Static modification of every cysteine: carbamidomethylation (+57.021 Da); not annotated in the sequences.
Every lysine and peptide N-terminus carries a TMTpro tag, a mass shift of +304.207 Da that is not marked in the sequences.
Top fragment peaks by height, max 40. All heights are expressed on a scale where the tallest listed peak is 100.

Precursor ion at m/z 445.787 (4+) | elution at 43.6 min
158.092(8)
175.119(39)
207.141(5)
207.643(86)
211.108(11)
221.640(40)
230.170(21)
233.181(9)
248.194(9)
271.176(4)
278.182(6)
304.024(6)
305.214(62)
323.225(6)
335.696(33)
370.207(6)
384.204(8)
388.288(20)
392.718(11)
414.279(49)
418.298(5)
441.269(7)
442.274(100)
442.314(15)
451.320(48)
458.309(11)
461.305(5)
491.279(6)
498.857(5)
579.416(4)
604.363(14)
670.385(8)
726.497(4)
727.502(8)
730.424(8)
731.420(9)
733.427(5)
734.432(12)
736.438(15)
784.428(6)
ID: HLNDLKK
Est. probability: 95%
PTMs: only the fixed ones
Molecular formula: C62[13C]21H141N15[15N]6O20
Intensity explained: 48%
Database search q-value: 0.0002
From protein: Myomegalin (Pde4dip, Q9WUJ3)
Position in protein: 11-17
Protein's organism: Rattus norvegicus
Observed mass: 1779.119 Da
Order taken from the database: N3-D4
Annotated peaks: 451.320 is y1 | 442.314 is y2^2 | 498.857 is y3^2 | 442.274 is b1 | 221.640 is b1^2 | 278.182 is b2^2 | 784.428 is b4 | 392.718 is b4^2 | 384.204 is b4-17^2 | 414.279 is a1 | 305.214 is intact tag

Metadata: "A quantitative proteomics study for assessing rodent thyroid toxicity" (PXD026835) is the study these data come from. The analysed material came from Rattus norvegicus. Recorded for this sample: strain: Wistar (RjHan:WI), male; material: liver; fraction: 1. Protease: trypsin. Fragmentation was carried out by HCD, with Q Exactive HF as the instrument.